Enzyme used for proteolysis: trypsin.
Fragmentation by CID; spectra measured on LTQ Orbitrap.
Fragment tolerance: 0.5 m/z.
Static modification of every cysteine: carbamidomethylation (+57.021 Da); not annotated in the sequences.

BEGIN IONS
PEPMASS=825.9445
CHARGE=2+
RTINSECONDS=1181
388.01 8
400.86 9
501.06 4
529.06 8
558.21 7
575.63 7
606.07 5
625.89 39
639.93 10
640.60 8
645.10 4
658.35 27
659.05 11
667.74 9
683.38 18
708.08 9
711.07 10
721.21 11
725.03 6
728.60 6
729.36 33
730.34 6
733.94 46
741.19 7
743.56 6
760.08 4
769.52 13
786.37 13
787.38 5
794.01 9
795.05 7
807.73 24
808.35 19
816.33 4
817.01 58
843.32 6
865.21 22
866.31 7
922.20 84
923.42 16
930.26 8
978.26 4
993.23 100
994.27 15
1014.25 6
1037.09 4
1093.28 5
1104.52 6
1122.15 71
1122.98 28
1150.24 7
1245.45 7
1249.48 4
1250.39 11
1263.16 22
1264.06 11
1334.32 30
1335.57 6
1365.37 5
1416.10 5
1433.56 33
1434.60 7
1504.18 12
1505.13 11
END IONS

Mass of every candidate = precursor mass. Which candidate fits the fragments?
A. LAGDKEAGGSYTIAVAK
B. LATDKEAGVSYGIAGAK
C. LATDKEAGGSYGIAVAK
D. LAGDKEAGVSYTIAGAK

C, namely LATDKEAGGSYGIAVAK.

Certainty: confident
Interpreted peaks:
y4	388.01
b4	400.86
b5	529.06
y6	558.21
y13^2	625.89
b6	658.35
b14^2	667.74
y14^2	683.38
b7-H2O	711.07
y7	721.21
b7	729.36
b7 iso1	730.34
y15^2	733.94
y16^2	769.52
b8	786.37
b8 iso1	787.38
y8	808.35
precursor-H2O^2	817.01
b9	843.32
y9	865.21
y9 iso1	866.31
y10	922.20
b10	930.26
y11	993.23
y11 iso1	994.27
b11	1093.28
y12-H2O	1104.52
y12	1122.15
y12 iso1	1122.98
b12	1150.24
b13-H2O	1245.45
y13	1250.39
b14	1334.32
y14	1365.37
b15	1433.56
b15 iso1	1434.60